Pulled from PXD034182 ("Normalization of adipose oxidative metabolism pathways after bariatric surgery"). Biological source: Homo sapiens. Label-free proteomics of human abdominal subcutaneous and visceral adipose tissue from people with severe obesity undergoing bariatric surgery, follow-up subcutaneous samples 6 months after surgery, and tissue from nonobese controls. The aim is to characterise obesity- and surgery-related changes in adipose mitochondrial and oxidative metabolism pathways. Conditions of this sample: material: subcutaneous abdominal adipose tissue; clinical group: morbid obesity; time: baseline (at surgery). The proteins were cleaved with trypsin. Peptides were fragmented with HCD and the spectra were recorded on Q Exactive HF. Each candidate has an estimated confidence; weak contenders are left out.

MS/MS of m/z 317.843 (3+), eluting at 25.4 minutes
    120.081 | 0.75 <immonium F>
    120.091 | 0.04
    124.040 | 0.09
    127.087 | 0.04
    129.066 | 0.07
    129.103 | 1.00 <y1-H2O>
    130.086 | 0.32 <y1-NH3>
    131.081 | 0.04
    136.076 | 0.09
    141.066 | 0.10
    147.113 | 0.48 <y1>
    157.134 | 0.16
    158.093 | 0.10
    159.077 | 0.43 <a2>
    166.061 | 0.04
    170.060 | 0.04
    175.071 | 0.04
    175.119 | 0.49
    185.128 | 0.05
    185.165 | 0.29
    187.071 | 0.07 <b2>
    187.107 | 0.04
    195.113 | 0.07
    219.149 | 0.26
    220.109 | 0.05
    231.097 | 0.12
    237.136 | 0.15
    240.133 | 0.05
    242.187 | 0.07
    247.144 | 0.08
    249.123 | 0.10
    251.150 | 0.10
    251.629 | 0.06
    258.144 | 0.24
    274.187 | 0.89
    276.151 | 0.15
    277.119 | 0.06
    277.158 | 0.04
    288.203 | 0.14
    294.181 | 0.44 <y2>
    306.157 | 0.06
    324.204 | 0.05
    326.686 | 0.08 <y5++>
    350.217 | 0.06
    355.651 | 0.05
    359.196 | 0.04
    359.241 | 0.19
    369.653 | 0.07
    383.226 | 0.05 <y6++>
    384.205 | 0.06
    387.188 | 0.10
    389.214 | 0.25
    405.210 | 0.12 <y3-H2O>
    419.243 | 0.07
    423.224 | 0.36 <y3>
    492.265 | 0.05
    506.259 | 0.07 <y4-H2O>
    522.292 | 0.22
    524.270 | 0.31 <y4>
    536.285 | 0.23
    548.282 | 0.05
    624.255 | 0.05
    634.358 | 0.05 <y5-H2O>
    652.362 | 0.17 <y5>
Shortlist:
#1 DALKTEFK - 99%
Modifications: none
Molecular formula: C43H70N10O14
Backbone bonds with an ion: 6 of 7
Neutral mass: 950.507 Da